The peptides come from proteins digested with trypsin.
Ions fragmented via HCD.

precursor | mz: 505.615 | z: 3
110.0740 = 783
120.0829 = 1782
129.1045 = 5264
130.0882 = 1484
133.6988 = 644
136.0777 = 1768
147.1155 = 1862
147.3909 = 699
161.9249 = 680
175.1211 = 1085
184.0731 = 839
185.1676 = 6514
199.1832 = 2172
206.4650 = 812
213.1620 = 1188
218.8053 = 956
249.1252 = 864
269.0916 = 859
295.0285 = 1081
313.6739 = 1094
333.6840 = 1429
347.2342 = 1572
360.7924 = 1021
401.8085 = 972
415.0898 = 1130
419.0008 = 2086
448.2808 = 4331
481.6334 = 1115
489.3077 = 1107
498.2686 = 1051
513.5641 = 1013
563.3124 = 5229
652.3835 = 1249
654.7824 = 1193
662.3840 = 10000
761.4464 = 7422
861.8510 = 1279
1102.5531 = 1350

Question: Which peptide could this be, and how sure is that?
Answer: VLNGNQQVVDTSLK, firm, 99%

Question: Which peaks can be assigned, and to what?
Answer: {"129.1045": "y1-18", "130.0882": "y1-17", "147.1155": "y1", "185.1676": "a2", "213.1620": "b2", "347.2342": "y3", "448.2808": "y4", "498.2686": "b5", "563.3124": "y5", "662.3840": "y6", "761.4464": "y7"}